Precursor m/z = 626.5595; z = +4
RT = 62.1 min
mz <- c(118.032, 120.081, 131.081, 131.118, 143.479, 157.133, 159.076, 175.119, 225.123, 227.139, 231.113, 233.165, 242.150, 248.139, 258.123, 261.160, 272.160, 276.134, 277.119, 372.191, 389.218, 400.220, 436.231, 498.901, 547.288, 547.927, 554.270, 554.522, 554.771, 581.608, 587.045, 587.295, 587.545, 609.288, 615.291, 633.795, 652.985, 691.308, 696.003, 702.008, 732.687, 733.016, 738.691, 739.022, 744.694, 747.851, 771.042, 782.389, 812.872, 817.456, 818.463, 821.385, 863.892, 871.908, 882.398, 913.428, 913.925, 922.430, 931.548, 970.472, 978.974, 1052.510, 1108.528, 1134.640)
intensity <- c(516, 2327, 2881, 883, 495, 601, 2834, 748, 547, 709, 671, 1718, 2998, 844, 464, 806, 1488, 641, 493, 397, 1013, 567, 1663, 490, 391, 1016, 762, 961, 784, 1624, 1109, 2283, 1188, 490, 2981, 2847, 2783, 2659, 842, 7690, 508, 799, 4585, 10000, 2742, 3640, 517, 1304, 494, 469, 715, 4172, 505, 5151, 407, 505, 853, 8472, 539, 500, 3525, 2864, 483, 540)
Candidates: {"SAIQFLTTFLDNNRHGHDFNR": 0.99}
Molecular formula: C110H163N35O33
Matched intensity: 82%
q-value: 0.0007
Protein: Condensin complex subunit 1 (dpy-28, Q9U2M1)
Position in protein: 488-508
Order not fixed by the main ion series: S1-A2, N12-R14, H15-H17
Fragment annotation:
imm(F)	120.081
a2	131.081
b2	159.076
y1	175.119
FL-CO internal	233.165
IQ internal	242.150
FL internal	261.160
b3	272.160
y4(2+)	276.134
IQF internal	389.218
b4	400.220
y3	436.231
y12(3+)	498.901
b5	547.288
y13(3+)	547.927
y14(3+)	581.608
y19(4+)	587.045
y19(4+)+i	587.295
y19(4+)+2i	587.545
y15(3+)	615.291
y10(2+)	633.795
y16(3+)	652.985
y11(2+)	691.308
y17(3+)	702.008
b19(3+)	739.022
y18(3+)	744.694
y12(2+)	747.851
y19(3+)	782.389
y13-NH3(2+)	812.872
y13(2+)	821.385
y14(2+)	871.908
y7	882.398
y15-H2O(2+)	913.428
y15-NH3(2+)	913.925
y15(2+)	922.430
y16(2+)	978.974
y17(2+)	1052.510

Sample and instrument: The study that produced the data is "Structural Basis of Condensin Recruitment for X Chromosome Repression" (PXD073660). The sample under study is from Caenorhabditis elegans. The sample: treatment: BS3 cross-linking; dose: 0.5 mM BS3; extract: in-gel trypsin digest of cross-linked bands. Proteins were digested with trypsin. Measured on Orbitrap Ascend.